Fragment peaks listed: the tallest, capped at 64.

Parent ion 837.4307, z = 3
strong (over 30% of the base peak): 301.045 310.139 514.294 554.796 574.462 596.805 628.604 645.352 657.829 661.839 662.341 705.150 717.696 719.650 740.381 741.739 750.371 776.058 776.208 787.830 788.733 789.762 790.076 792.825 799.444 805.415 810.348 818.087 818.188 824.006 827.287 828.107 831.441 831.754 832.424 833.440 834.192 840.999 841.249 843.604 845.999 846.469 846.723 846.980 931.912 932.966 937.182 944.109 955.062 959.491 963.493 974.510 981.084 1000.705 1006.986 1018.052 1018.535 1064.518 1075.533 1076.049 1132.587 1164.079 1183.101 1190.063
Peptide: IAAKNISEAEEWYKSKVSDLTQ
Estimated probability: 60%
Could also be: other, 40%
Measured neutral mass: 2509.270 Da
Fragment matches:
b19++ 1075.533
precursor-NH3+++ 831.754
y6 662.341
b17++ 974.510
y20+++ 776.058
precursor-H2O+++ 831.441
y17++ 1006.986

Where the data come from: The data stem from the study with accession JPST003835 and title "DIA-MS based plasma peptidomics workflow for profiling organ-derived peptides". The sample was taken from Mus musculus. Prep note: protease digestion skipped. The instrument in this experiment was timsTOF HT.